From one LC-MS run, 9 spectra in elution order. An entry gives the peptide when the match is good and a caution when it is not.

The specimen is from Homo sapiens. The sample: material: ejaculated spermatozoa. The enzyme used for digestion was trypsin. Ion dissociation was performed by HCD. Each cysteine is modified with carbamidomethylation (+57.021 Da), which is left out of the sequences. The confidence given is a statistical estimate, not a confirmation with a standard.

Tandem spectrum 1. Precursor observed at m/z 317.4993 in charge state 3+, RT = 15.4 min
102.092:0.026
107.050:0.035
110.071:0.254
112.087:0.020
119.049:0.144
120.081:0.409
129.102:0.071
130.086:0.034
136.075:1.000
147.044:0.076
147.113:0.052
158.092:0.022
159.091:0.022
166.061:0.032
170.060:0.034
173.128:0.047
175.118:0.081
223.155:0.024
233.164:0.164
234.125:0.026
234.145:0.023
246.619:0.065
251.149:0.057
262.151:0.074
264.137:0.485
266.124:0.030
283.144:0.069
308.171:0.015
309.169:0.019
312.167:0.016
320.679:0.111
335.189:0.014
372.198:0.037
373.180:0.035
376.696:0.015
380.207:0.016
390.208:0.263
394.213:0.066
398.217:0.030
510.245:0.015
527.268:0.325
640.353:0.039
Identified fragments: y1 +R (175.118); y2 +S (262.151); y3 +Q (390.208); y4 +H (527.268); y4²⁺ (264.137); y5 +L (640.353); y5²⁺ (320.679); y6²⁺ +F (394.213); y1-NH3 (158.092); y3-H2O (372.198); y3-NH3 (373.180); y4-NH3 (510.245); y5-NH3²⁺ (312.167); a2 (283.144); internal LH-CO (223.155); internal LH (251.149); internal HQ (266.124); internal FLH (398.217); imm. H (110.071); imm. R-NH3 (112.087); imm. F (120.081); imm. Y (136.075)
Call: YFLHQSR - 0.99
Formula: C44H63N13O11
Protein: Ferritin, mitochondrial (FTMT, Q8N4E7)
Order not shown by the fragments: none

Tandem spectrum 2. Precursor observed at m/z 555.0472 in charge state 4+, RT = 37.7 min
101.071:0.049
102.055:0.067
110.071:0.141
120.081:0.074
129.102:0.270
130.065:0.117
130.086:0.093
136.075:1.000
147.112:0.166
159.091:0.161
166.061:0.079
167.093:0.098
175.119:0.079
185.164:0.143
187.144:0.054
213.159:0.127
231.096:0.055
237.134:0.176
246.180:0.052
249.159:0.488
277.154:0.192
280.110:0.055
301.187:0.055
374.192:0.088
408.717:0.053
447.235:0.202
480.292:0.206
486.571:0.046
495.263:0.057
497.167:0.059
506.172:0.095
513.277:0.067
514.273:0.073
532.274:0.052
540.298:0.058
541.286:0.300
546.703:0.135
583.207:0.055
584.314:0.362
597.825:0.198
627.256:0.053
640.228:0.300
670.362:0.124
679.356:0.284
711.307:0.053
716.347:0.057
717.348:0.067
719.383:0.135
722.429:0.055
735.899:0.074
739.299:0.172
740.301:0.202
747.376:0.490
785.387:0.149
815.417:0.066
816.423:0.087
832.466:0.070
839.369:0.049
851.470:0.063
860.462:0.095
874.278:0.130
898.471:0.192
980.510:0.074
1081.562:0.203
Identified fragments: y1 +K (147.112); y2 +V (246.180); y4 +PH (480.292); y6 +NK (722.429); y7 +E (851.470); y8 +E (980.510); y9 +T (1081.562); y9²⁺ (541.286); y10²⁺ +I (597.825); y11²⁺ +Y (679.356); y12²⁺ +I (735.899); b5 (513.277); b6 +A (584.314); b7 +Y (747.376); b7²⁺ (374.192); b8 +I (860.462); y1-H2O (129.102); y1-NH3 (130.086); y9-H2O²⁺ (532.274); b5-H2O (495.263); a7 (719.383); a8 (832.466); internal TE (231.096); internal HV (237.134); internal YI-CO (249.159); internal YI (277.154); imm. E (102.055); imm. H (110.071); imm. Y (136.075)
Call: GRPTTAYIYITEENKPHVK - 0.99
Formula: C100H157N27O30
Protein: Hydrocephalus-inducing protein homolog (HYDIN, Q4G0P3)
Order not shown by the fragments: G1-T5, N14-K15, P16-H17

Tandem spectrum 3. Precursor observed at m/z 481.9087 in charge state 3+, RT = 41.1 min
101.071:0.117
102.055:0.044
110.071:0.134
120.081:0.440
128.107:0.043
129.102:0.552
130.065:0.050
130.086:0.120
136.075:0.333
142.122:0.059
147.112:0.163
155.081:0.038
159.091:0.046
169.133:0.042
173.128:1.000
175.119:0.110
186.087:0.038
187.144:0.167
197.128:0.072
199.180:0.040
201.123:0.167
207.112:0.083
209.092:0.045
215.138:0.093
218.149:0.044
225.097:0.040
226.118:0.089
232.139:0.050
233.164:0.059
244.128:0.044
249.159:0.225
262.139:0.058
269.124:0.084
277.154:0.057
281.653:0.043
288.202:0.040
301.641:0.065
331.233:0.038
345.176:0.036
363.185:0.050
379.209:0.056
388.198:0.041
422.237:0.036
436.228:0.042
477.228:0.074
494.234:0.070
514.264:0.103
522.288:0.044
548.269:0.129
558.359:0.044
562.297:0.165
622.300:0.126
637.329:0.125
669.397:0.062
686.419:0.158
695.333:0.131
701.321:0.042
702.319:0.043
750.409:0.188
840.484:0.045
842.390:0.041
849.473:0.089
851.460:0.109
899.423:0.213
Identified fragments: y1 +K (147.112); y2 +D (262.139); y3 +T (363.185); y4 +N (477.228); y5 +A (548.269); y6 +F (695.333); y8 +GF (899.423); y9²⁺ +K (514.264); y11²⁺ +TD (622.300); b2 +SL (201.123); y1-H2O (129.102); y1-NH3 (130.086); y2-H2O (244.128); y3-H2O (345.176); a2 (173.128); internal AN (186.087); internal LT-CO (187.144); internal LT-H2O (197.128); internal LT (215.138); imm. F (120.081)
Call: SLTDKGFFANTDK - 0.99
Formula: C64H98N16O22
Protein: Fibrous sheath-interacting protein 2 (FSIP2, Q5CZC0)
Order not shown by the fragments: S1-L2, T3-D4, G6-F7

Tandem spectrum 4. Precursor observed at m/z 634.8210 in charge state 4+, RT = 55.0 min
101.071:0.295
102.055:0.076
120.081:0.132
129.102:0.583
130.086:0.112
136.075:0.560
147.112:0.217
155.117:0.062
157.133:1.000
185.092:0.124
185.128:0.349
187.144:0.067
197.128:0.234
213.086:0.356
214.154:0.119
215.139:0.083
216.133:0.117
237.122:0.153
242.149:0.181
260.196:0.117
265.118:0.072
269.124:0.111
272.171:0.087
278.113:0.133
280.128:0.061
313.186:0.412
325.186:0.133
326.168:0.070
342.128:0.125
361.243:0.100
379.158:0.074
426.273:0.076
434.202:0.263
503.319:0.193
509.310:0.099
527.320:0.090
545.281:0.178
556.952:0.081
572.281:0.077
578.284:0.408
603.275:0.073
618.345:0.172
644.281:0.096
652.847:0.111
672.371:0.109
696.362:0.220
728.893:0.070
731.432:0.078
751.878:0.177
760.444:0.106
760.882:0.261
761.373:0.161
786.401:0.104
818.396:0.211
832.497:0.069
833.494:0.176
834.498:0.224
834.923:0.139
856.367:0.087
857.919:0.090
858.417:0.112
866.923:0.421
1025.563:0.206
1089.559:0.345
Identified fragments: y1 +K (147.112); y2 +L (260.196); y3 +T (361.243); y5 +AA (503.319); y6 +D (618.345); y7 +I (731.432); y10 +PNM[Oxidation] (1089.559); y10²⁺ (545.281); y12²⁺ +SK (652.847); y13²⁺ +S (696.362); y14²⁺ +E (760.882); y15²⁺ +D (818.396); y16²⁺ +P (866.923); y16³⁺ (578.284); b2 +AI (185.128); b3 +Q (313.186); b4 +L (426.273); b5 +T (527.320); y1-H2O (129.102); y1-NH3 (130.086); y10-CH4SO (1025.563); y14-H2O²⁺ (751.878); y15-CH4SO²⁺ (786.401); y16-CH4SO²⁺ (834.923); y16-H2O²⁺ (857.919); y16-NH3²⁺ (858.417); b5-H2O (509.310); b6-H2O (672.371); a2 (157.133); internal PD-CO (185.092); internal LT-CO (187.144); internal LT-H2O (197.128); internal PD (213.086); internal IQ-CO (214.154); internal LT (215.139); internal SK (216.133); internal TY-CO (237.122); internal IQ (242.149); internal TY (265.118); internal YN (278.113); internal PDE (342.128); internal TYN (379.158); imm. Q (101.071); imm. E (102.055); imm. Y (136.075)
Call: AIQLTYNPDESSKPNM[Oxidation]IDAATLK - 0.99
Formula: C109H178N28O39S
Protein: Fibrinogen gamma chain (FGG, P02679)
Order not shown by the fragments: A1-I2, Y6-N7, S12-K13, P14-M16

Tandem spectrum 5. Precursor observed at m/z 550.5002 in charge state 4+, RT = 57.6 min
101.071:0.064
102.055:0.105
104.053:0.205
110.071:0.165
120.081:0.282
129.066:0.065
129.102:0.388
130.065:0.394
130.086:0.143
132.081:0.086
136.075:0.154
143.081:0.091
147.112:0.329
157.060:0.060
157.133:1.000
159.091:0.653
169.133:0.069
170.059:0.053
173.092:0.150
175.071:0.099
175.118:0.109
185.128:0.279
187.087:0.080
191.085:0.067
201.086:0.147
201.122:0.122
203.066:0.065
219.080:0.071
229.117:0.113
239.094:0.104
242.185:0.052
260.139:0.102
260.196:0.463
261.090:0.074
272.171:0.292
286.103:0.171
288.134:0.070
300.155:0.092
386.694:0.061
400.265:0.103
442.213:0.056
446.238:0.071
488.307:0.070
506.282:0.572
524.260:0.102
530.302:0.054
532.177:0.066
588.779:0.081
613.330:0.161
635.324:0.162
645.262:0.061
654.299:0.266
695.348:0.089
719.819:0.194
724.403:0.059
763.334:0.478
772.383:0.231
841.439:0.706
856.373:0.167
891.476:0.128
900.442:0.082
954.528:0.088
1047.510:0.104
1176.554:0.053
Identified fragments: y1 +R (175.118); y2 +P (272.171); y4 +PH (506.282); y5 +E (635.324); y6 +H (772.383); y6²⁺ (386.694); y7 +Q (900.442); y8 +F (1047.510); y8²⁺ (524.260); y9 +E (1176.554); y9²⁺ (588.779); y10²⁺ +M (654.299); y11²⁺ +M (719.819); y12²⁺ +S (763.334); y13²⁺ +W (856.373); b2 +AL (185.128); b3 +D (300.155); y7-NH3²⁺ (442.213); a2 (157.133); internal DS-CO (175.071); internal SM-CO (191.085); internal LD-CO (201.122); internal DS (203.066); internal SM (219.080); internal LD (229.117); internal TW-CO (260.139); internal ME (261.090); internal TW (288.134); imm. Q (101.071); imm. E (102.055); imm. M (104.053); imm. H (110.071); imm. F (120.081); imm. W (159.091)
Call: ALDSTWSMMEFQHEPHPR - 0.99
Formula: C96H139N27O29S2
Protein: Dynein axonemal heavy chain 17 (DNAH17, Q9UFH2)
Order not shown by the fragments: A1-L2, S4-T5, P15-H16

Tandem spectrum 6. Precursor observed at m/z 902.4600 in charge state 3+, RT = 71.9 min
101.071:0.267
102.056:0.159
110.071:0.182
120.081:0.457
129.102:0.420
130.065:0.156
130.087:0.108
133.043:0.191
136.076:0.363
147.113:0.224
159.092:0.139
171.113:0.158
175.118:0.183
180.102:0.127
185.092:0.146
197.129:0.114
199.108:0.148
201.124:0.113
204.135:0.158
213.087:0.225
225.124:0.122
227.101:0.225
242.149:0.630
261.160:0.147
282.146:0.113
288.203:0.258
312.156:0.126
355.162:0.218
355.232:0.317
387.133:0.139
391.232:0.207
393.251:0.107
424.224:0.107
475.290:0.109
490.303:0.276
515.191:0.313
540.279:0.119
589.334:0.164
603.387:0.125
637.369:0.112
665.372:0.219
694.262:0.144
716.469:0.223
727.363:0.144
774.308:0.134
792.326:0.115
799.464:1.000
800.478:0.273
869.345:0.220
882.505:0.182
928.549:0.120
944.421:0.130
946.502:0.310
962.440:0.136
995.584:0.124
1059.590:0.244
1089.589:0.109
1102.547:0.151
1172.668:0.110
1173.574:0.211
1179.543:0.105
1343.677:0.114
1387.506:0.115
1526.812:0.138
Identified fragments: y1 +K (147.113); y4 +SQL (475.290); y5 +N (589.334); y7 +PI (799.464); y8 +M[Oxidation] (946.502); y9 +L (1059.590); y10 +I (1172.668); y13 +PEQ (1526.812); y18²⁺ (1102.547); b2 +LQ (242.149); b3 +L (355.232); b5 +FY (665.372); b9 (1179.543); y1-H2O (129.102); y1-NH3 (130.087); y7-H2O²⁺ (391.232); y8-CH4SO (882.505); y9-CH4SO (995.584); b2-NH3 (225.124); a5 (637.369); internal QPE (355.162); internal PEC (387.133); internal LFY (424.224); internal PECQ (515.191); internal PINSQ (540.279); imm. Q (101.071); imm. E (102.056); imm. F (120.081); imm. C(cam) (133.043); imm. Y (136.076)
Call: LQLFYPECQPEQILM[Oxidation]PINSQLK - 0.99
Formula: C122H193N29O36S2
Protein: Nuclear pore membrane glycoprotein 210-like (NUP210L, Q5VU65)
Order not shown by the fragments: L1-Q2, P6-Q9, P10-Q12, P16-I17, S19-L21

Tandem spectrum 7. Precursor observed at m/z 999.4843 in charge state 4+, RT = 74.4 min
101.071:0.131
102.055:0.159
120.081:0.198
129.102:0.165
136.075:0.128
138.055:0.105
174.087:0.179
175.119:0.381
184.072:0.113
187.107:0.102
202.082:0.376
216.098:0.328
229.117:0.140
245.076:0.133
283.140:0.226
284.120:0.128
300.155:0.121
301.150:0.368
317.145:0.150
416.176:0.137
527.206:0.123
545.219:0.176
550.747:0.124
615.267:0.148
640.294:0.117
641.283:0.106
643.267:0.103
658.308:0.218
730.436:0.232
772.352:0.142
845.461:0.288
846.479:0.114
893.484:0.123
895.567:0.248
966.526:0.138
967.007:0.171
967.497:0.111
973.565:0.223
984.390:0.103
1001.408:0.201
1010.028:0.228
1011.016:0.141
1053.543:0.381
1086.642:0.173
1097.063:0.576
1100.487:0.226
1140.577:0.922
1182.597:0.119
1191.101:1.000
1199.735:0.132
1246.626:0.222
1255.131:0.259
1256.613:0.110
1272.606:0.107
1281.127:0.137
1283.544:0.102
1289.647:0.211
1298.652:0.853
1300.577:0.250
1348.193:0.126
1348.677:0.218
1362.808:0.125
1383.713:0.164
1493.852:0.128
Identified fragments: y1 +R (175.119); y5 (730.436); y6 +D (845.461); y7 +K (973.565); y8 +L (1086.642); y9 +L (1199.735); y10 +Y (1362.808); y11 +M (1493.852); y14²⁺ +FQY (966.526); y15²⁺ +S (1010.028); y16²⁺ +S (1053.543); y17²⁺ +S (1097.063); y18²⁺ +S (1140.577); y19²⁺ +T (1191.101); y20²⁺ +Q (1255.131); y21²⁺ +S (1298.652); y22²⁺ +V (1348.193); y23²⁺ +A (1383.713); b2 +NS (202.082); b3 +V (301.150); b4 +D (416.176); b5 +E (545.219); b6 +L (658.308); b7 +N (772.352); b9 +NN[Deamidated] (1001.408); b10 +V (1100.487); b12 +EA (1300.577); y19-NH3²⁺ (1182.597); y20-NH3²⁺ (1246.626); y21-H2O²⁺ (1289.647); b2-H2O (184.072); b3-H2O (283.140); b3-NH3 (284.120); b5-H2O (527.206); b6-H2O (640.294); b6-NH3 (641.283); b9-NH3 (984.390); b12-NH3 (1283.544); a2 (174.087); internal SV (187.107); internal SQ (216.098); internal VE (229.117); internal DE (245.076); internal VEA (300.155); internal SQT (317.145); imm. Q (101.071); imm. E (102.055); imm. F (120.081); imm. Y (136.075)
Call: NSVDELNNN[Deamidated]VEAVSQTSSSSFQYMYLLKDLWQKR - 0.40; alternatively NSVDELNN[Deamidated]NVEAVSQTSSSSFQYMYLLKDLWQKR - 0.35; alternatively NSVDELN[Deamidated]NNVEAVSQTSSSSFQYMYLLKDLWQKR - 0.25
Protein: Fibrinogen beta chain (FGB, P02675)

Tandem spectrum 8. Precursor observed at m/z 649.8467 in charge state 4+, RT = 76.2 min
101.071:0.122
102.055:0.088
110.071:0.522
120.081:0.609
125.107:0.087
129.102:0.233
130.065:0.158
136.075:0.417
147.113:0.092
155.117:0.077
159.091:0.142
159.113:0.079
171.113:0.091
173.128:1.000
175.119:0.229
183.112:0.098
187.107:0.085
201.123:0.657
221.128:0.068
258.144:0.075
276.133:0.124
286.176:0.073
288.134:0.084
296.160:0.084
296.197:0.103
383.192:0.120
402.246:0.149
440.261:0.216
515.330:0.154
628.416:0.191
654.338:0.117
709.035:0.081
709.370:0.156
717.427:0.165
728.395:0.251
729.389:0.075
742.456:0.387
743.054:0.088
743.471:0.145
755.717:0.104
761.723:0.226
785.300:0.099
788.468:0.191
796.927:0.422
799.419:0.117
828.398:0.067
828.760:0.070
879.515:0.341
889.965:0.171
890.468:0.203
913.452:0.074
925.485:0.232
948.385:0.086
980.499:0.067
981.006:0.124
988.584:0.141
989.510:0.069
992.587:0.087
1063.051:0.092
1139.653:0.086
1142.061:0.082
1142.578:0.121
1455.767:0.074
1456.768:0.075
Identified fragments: y1 +R (175.119); y3 +LN (402.246); y4 +I (515.330); y5 +L (628.416); y6 +N (742.456); y7 +H (879.515); y7²⁺ (440.261); y12²⁺ (728.395); y13²⁺ +H (796.927); y14²⁺ +W (889.965); y15²⁺ +A (925.485); y16²⁺ +Q (989.510); y17²⁺ +F (1063.051); y17³⁺ (709.035); y19³⁺ +GT (761.723); y20³⁺ +L (799.419); b2 +LS (201.123); y16-NH3²⁺ (981.006); b2-H2O (183.112); b3-H2O (296.197); b7-H2O (729.389); a2 (173.128); internal LG (171.113); internal SLG (258.144); internal FQ (276.133); imm. Q (101.071); imm. H (110.071); imm. F (120.081); imm. W (159.091); y17³⁺ iso1 (709.370); y14²⁺ iso1 (890.468)
Call: LSLGTFQAWHGMQFLHNLILNR - 0.99
Formula: C120H182N34O29S
Protein: Leucine-rich repeat-containing protein 37B (LRRC37B, Q96QE4)
Order not shown by the fragments: L1-S2, G4-T5, G11-L15, L20-N21

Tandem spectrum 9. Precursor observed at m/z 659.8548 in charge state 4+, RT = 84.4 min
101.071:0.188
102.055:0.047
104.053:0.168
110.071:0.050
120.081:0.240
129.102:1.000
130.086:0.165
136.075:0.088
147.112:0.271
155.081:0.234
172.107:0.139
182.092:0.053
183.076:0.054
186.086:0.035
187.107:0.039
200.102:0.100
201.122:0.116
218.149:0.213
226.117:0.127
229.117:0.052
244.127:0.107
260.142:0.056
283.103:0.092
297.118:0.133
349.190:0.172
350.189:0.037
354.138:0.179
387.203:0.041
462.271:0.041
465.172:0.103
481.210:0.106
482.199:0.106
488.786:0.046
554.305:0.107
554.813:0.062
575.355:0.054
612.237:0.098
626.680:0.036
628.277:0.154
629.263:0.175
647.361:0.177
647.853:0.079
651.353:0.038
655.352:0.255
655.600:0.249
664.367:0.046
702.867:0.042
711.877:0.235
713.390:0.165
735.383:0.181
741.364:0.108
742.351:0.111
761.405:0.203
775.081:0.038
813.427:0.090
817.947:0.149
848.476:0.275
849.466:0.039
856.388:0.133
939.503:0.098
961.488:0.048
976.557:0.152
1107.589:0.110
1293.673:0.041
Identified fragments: y1 +K (147.112); y2 +A (218.149); y3 +M (349.190); y4 +I (462.271); y5 +L (575.355); y6 +C (735.383); y7 +L (848.476); y8 +K (976.557); y8²⁺ (488.786); y9 +M (1107.589); y9²⁺ (554.305); y11²⁺ +SV (647.361); y12²⁺ +E (711.877); y13²⁺ +V (761.405); y14²⁺ +L (817.947); y16²⁺ +DK (939.503); y16³⁺ (626.680); y17³⁺ +I (664.367); y18³⁺ +F (713.390); y20³⁺ +GQ (775.081); b2 +QA (200.102); y1-H2O (129.102); y1-NH3 (130.086); y2-NH3 (201.122); y12-H2O²⁺ (702.867); b2-H2O (182.092); b2-NH3 (183.076); b3-NH3 (297.118); b4-NH3 (354.138); b5-H2O (481.210); b5-NH3 (482.199); b6-H2O (628.277); b6-NH3 (629.263); b7-H2O (741.364); b7-NH3 (742.351); b8-H2O (856.388); a1 (101.071); a2 (172.107); parent-H2O⁴⁺ (655.352); parent-NH3⁴⁺ (655.600); internal AN (186.086); internal SV (187.107); internal ID (229.117); internal DK (244.127); internal MK (260.142); internal LCL (387.203); imm. E (102.055); imm. M (104.053); imm. F (120.081)
Call: QANGQFIDKLVESVMKLCLIMAK - 0.99
Formula: C116H198N30O33S3
Protein: A-kinase anchor protein 4 (AKAP4, Q5JQC9)
Order not shown by the fragments: Q1-A2, G4-Q5, D8-K9, S13-V14